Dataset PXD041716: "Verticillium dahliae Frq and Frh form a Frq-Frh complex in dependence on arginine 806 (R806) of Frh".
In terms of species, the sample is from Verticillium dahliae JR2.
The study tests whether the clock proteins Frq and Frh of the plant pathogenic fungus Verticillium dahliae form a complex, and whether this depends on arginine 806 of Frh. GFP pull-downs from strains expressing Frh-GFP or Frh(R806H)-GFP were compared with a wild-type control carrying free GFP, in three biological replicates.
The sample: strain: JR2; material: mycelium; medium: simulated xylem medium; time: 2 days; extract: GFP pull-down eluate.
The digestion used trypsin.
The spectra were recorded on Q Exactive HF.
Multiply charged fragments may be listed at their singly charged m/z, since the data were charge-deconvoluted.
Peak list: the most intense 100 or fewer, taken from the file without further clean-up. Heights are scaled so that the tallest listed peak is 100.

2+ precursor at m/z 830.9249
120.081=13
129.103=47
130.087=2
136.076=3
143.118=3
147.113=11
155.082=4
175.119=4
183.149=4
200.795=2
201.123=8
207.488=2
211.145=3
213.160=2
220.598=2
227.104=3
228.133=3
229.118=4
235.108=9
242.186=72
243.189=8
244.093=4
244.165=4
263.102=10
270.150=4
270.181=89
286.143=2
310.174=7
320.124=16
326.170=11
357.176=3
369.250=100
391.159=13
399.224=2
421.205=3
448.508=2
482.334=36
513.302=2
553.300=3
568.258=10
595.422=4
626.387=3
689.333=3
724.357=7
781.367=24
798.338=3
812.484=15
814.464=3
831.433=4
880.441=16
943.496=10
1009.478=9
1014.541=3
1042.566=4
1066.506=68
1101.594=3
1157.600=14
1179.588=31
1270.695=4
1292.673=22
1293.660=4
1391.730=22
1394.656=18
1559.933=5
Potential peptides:
- DFGAIDVETSIN(-nh3)GLVK | 35%
- something else | 65%
Peak identities: imm. F 120.081, y1-H2O 129.103, y1-NH3 130.087, y1 147.113, a2 235.108, b2 263.102, b3 320.124, b4 391.159, y8-NH3++ 399.224, y5 513.302, y6 626.387, y8 814.464, y10 1042.566, y11 1157.600, y12 1270.695